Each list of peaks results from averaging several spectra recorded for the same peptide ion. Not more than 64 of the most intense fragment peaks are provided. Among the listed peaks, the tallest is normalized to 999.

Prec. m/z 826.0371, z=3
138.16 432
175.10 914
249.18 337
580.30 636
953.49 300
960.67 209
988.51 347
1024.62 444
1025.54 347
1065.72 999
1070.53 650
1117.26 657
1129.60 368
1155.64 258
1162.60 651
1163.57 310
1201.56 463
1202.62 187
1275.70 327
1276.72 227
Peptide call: SSATESSNRLELMDDFLEM[Oxidation]ER
Estimated probability: 0.90
Could also be: none
Mods: oxidation on M19 | Molecular formula: C100H162N28O41S2 | Monoisotopic mass: 2475.0894 Da | Intensity explained: 59% | Bond coverage: 5 of 20 | Residues whose order the peaks leave open: S1-T4, E5-E11, D14-L17, E18-R21
Identified fragments: 1065.72: y17^2+ | 175.10: b2 or y1 | 1162.60: b11 | 1070.53: y8 | 580.30: y4 | 1201.56: y9 | 1275.70: b12 | 1163.57: b11 M+1 | 1276.72: b12 M+1 | 1202.62: y9 M+1

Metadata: Taxonomy: Zea mays. Fragmented using HCD. Fragment tolerance: 0.5 m/z.